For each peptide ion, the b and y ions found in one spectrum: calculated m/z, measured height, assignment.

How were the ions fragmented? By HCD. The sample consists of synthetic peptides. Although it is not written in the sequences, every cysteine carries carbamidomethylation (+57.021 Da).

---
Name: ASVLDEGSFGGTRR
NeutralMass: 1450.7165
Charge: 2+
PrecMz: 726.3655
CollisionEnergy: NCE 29
masses: [483.741, 419.220, 175.119, 258.145, 647.331, 597.797, 837.433, 541.255, 1277.612, 1081.502, 690.847, 966.475, 371.229, 486.256, 615.298, 1194.586, 693.379, 159.076, 780.411, 1020.463, 489.289, 390.709, 759.352]
heights: [100, 23, 10, 7, 7, 7, 6, 6, 6, 4, 4, 3, 3, 3, 2, 2, 2, 2, 2, 1, 1, 1, 1]
ion: ["y9++", "y8++", "y1", "b3", "y12++", "y11++", "y8", "y10++", "b13", "y10", "y13++", "y9", "b4", "b5", "b6", "y11", "y6", "b2", "y7", "b11", "y4", "y7++", "b8"]

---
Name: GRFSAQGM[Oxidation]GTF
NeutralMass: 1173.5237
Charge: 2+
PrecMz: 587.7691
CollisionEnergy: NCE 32
masses: [647.326, 704.347, 166.086, 851.383, 908.404, 519.267, 267.134, 1009.452, 448.230, 352.677, 505.230, 214.130, 426.195, 324.155, 454.706, 361.198, 528.212, 260.137, 656.271, 471.191]
heights: [100, 74, 60, 56, 33, 31, 24, 20, 15, 13, 12, 11, 10, 6, 6, 4, 4, 3, 2, 1]
ion: ["b6", "b7", "y1", "b8", "b9", "b5", "y2", "b10", "b4", "b7++", "b10++", "b2", "b8++", "y3", "b9++", "b3", "y5", "b5++", "y6", "y4"]

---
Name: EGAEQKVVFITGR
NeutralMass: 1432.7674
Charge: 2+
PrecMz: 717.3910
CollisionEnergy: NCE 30
masses: [791.477, 692.409, 593.341, 919.572, 1047.631, 258.108, 652.870, 333.188, 742.373, 446.272, 387.151, 624.359, 841.441, 515.210, 232.140, 524.319, 175.119, 187.071, 588.840, 643.305, 1176.674, 988.510, 460.290, 1101.594]
heights: [100, 94, 59, 58, 32, 26, 25, 24, 20, 19, 13, 12, 11, 10, 10, 9, 8, 8, 7, 7, 7, 4, 4, 3]
ion: ["y7", "y6", "y5", "y8", "y9", "b3", "y12++", "y3", "b7", "y4", "b4", "y11++", "b8", "b5", "y2", "y9++", "y1", "b2", "y10++", "b6", "y10", "b9", "y8++", "b10"]

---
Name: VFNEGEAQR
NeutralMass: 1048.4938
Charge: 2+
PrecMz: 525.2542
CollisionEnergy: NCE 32
masses: [803.364, 560.279, 689.321, 247.144, 503.257, 950.433, 374.215, 175.119, 361.187, 303.178, 475.720, 402.186, 490.230]
heights: [100, 59, 32, 25, 22, 17, 17, 15, 8, 5, 3, 3, 2]
ion: ["y7", "y5", "y6", "b2", "y4", "y8", "y3", "y1", "b3", "y2", "y8++", "y7++", "b4"]

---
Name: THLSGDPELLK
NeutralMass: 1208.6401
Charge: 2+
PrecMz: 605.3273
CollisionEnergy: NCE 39
masses: [239.114, 599.376, 352.198, 147.113, 611.278, 260.197, 373.281, 971.541, 837.374, 858.457, 950.458, 554.803, 771.425, 502.324, 439.230, 496.251, 708.331, 354.669]
heights: [100, 38, 27, 22, 16, 14, 12, 11, 10, 9, 3, 3, 3, 2, 2, 2, 2, 1]
ion: ["b2", "y5", "b3", "y1", "b6", "y2", "y3", "y9", "b8", "y8", "b9", "y10++", "y7", "y4", "b4", "b5", "b7", "b7++"]

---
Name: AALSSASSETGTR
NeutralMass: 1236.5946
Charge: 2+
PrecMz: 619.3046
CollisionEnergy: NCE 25
masses: [982.444, 737.342, 895.412, 808.380, 548.267, 650.310, 256.166, 343.198, 143.081, 501.267, 563.278, 491.725, 175.119, 434.236, 333.188, 1095.528, 430.230, 588.299, 448.209]
heights: [100, 98, 80, 66, 65, 55, 46, 43, 24, 23, 20, 18, 16, 16, 13, 10, 10, 9, 9]
ion: ["y10", "y7", "y9", "y8", "y11++", "y6", "b3", "b4", "b2", "b6", "y5", "y10++", "y1", "y4", "y3", "y11", "b5", "b7", "y9++"]

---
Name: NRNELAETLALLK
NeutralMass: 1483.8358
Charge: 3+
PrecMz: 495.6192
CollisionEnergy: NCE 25
masses: [514.237, 787.492, 627.321, 858.529, 658.450, 698.358, 444.318, 557.402, 257.622, 314.164, 414.204, 349.683, 147.113, 260.197, 373.281, 187.144, 464.728, 827.401, 928.448, 329.729, 556.788, 385.194]
heights: [100, 94, 81, 69, 69, 68, 48, 34, 28, 28, 24, 20, 17, 17, 15, 15, 13, 13, 10, 9, 7, 7]
ion: ["b4", "y7", "b5", "y8", "y6", "b6", "y4", "y5", "b4++", "b5++", "b7++", "b6++", "y1", "y2", "y3", "y3++", "b8++", "b7", "b8", "y6++", "b10++", "b3"]

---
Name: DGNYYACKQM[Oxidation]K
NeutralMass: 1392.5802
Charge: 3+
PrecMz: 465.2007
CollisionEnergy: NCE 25
masses: [391.188, 554.252, 472.720, 611.273, 639.784, 173.056, 147.113, 355.670, 781.370, 287.099, 275.655, 710.332]
heights: [100, 81, 73, 65, 54, 31, 30, 18, 13, 12, 9, 7]
ion: ["y6++", "y8++", "y7++", "y9++", "y10++", "b2", "y1", "y5++", "y6", "b3", "y4++", "y5"]

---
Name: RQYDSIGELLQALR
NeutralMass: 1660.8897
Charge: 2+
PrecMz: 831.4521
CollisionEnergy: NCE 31
masses: [563.257, 1099.647, 175.119, 949.437, 713.467, 1505.796, 1487.785, 1175.605, 1062.521, 899.531, 531.764, 687.854, 1377.737, 1374.701, 1303.664, 763.373, 1214.674, 1012.615, 650.289, 448.230, 487.299, 588.306, 652.336, 285.167, 359.240, 288.203, 475.222, 820.395, 744.396]
heights: [100, 86, 30, 19, 14, 14, 12, 10, 10, 8, 8, 7, 6, 6, 5, 5, 4, 4, 4, 3, 3, 3, 3, 3, 3, 2, 2, 2, 2]
ion: ["b4", "y10", "y1", "b8", "y6", "y13", "b13", "b10", "b9", "y8", "b9++", "b12++", "y12", "b12", "b11", "b6", "y11", "y9", "b5", "b3", "y4", "b10++", "b11++", "b2", "y3", "y2", "b8++", "b7", "b13++"]

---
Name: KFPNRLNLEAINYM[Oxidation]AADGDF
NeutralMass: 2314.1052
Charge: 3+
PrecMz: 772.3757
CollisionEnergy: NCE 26
masses: [166.086, 1075.520, 860.946, 787.428, 705.896, 896.464, 931.983, 989.496, 648.875, 592.333, 281.113, 453.162, 1112.621]
heights: [100, 91, 84, 80, 69, 63, 45, 38, 37, 33, 26, 15, 14]
ion: ["y1", "b19++", "b14++", "b13++", "b12++", "b15++", "b16++", "b17++", "b11++", "b10++", "y2", "y4", "b9"]

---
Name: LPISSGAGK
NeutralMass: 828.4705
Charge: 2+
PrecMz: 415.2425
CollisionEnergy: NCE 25
masses: [358.701, 211.144, 506.257, 619.341, 716.394, 419.225, 310.174, 324.228, 204.134, 332.193, 147.113, 411.260, 275.171, 683.372, 626.351, 555.314, 498.292]
heights: [100, 13, 12, 10, 8, 2, 1, 1, 1, 1, 1, 1, 1, 1, 1, 1, 1]
ion: ["y8++", "b2", "y6", "y7", "y8", "y5", "y7++", "b3", "y2", "y4", "y1", "b4", "y3", "b8", "b7", "b6", "b5"]